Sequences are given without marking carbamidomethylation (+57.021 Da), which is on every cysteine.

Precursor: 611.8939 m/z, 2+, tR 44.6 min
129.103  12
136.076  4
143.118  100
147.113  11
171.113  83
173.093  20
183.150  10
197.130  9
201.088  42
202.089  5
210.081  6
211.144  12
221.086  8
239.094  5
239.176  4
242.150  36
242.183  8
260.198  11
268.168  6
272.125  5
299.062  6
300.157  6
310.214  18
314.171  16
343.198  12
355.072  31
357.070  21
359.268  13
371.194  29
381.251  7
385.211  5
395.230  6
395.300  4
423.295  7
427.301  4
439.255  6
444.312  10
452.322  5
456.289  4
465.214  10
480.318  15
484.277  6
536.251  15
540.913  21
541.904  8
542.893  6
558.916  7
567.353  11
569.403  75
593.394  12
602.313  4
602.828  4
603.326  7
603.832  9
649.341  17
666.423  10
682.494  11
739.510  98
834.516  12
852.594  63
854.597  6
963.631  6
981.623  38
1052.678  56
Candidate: AVAELGLPIVLK (near certain)
PTMs: none
Elemental formula: C58H103N13O15
Mass error: +2.9 ppm
Bonds covered: 9 of 11
Measured neutral mass: 1221.773 Da
Stretches of unproven order: A1-V2, P8-I9
Annotated peaks:
| m/z | ion |
|---|---|
| 129.103 | y1-H2O |
| 143.118 | a2 |
| 147.113 | y1 |
| 171.113 | b2 |
| 173.093 | int(AE-CO) |
| 183.150 | int(LP-CO) |
| 201.088 | int(AE) |
| 202.089 | int(AE) 13C |
| 211.144 | int(LP) |
| 242.150 | b3 |
| 260.198 | y2 |
| 268.168 | int(GLP) |
| 300.157 | int(VAE) |
| 310.214 | int(PIV) |
| 314.171 | int(AEL) |
| 343.198 | a4 |
| 359.268 | y3 |
| 371.194 | b4 |
| 381.251 | int(LGLP) |
| 423.295 | int(LPIV) |
| 484.277 | b5 |
| 569.403 | y5 |
| 682.494 | y6 |
| 739.510 | y7 |
| 852.594 | y8 |
| 963.631 | y9-H2O |
| 1052.678 | y10 |

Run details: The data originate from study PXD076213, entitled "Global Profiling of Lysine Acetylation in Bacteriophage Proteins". The proteins underwent trypsin digestion. The fragmentation method was HCD, and the measurements were made on Q Exactive HF.